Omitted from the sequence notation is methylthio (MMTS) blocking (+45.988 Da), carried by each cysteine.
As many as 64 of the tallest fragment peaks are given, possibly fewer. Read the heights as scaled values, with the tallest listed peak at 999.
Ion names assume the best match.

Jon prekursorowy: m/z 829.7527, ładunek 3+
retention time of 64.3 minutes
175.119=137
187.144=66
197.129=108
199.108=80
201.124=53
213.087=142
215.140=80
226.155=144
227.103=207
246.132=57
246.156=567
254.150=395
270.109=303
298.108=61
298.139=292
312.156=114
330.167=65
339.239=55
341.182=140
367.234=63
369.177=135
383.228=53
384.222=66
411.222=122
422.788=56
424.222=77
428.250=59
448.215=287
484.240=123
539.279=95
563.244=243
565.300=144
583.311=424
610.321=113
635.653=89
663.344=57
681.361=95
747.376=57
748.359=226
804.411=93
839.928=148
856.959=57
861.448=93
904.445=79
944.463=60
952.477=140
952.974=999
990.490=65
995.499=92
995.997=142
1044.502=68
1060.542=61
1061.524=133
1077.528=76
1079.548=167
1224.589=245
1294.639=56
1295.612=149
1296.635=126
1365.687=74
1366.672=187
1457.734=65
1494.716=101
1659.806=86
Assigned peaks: 175.119 [y1 +R], 246.156 [y2 +A], 448.215 [y4 +SD], 563.244 [y5 +N[Deamidated]], 748.359 [y7 +GK], 861.448 [y8 +L], 990.490 [y9 +E], 1061.524 [y10 +A], 1224.589 [y11 +Y], 1295.612 [y12 +A], 1366.672 [y13 +A], 1494.716 [y14 +Q], 804.411 [y15++ +L], 839.928 [y16++ +A], 904.445 [y17++ +E], 952.974 [y18++ +P], 1079.548 [y21++ +PGV], 215.140 [b2 +LT], 330.167 [b3 +D], 484.240 [b5 +PG], 583.311 [b6 +V], 1044.502 [y10-NH3], 944.463 [y18-NH3++], 197.129 [b2-H2O], 312.156 [b3-H2O], 565.300 [b6-H2O], 187.144 [a2], 199.108 [int PE-CO], 213.087 [int DP], 227.103 [int PE], 254.150 [int PGV], 270.109 [int DPG], 298.139 [int PEA], 369.177 [int DPGV], 384.222 [int ALQA], 411.222 [int PEAL], 428.250 [int ELGK], 610.321 [int PEALQA]
Peptide: LTDPGVPEALQAAYAELGKN[Deamidated]SDAR
Confidence in the match: near certain, 99%
Chemical formula: C107H171N29O39
Theoretical neutral mass: 2486.2289 Da
Precursor mass error: +3.0 ppm
Explained intensity: 77%
Backbone bonds with an ion: 19 of 23
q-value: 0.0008
Species: Diaphorina citri

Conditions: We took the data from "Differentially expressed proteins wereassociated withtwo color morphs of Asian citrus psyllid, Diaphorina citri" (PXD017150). Derived from Diaphorina citri. Peptides were generated by digestion with trypsin. Acquired on Q Exactive.